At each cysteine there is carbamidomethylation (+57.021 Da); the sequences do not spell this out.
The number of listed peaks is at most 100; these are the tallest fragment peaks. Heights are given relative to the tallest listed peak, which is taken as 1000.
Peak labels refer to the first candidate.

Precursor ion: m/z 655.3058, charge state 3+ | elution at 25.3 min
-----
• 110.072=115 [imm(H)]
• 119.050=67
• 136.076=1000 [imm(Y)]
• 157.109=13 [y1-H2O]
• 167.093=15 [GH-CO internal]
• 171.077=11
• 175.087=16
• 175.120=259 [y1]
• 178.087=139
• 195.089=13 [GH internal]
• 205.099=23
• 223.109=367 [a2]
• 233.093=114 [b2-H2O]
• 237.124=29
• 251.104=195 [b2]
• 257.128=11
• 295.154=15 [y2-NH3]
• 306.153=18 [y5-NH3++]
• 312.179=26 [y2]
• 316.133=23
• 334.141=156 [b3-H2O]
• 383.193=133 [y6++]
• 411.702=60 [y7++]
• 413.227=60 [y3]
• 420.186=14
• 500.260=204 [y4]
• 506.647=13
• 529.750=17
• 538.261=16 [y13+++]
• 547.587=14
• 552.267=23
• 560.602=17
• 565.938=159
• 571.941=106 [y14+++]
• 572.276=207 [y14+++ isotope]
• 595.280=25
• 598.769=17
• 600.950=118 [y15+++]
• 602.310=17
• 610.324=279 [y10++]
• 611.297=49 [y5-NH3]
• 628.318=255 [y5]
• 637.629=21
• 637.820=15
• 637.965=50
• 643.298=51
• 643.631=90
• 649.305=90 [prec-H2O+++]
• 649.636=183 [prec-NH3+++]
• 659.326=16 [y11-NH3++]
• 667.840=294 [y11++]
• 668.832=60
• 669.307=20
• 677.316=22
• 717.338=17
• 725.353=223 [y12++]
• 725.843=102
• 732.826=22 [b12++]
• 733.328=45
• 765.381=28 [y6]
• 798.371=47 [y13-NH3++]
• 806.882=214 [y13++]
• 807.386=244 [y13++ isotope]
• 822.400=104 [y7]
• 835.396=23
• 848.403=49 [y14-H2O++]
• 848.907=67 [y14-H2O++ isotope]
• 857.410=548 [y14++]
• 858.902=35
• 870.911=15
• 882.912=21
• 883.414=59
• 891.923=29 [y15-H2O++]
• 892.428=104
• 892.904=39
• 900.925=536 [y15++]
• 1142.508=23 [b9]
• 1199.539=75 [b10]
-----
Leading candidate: YSTYDDRQLGHQSTHR
ID confidence: very high, 99%
Modified residues: none
Molecular formula: C82H122N28O29
Calculated mass: 1962.8933 Da
Matched intensity: 82%
Protein: BTB/POZ domain-containing adapter for CUL3-mediated RhoA degradation protein 2 (TNFAIP1, Q13829)
Location: 300-315
Neutral mass: 1962.896 Da
Stretches of unproven order: R7-L9

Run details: Sample origin: Homo sapiens. The digestion used trypsin. Method used for fragmentation: HCD.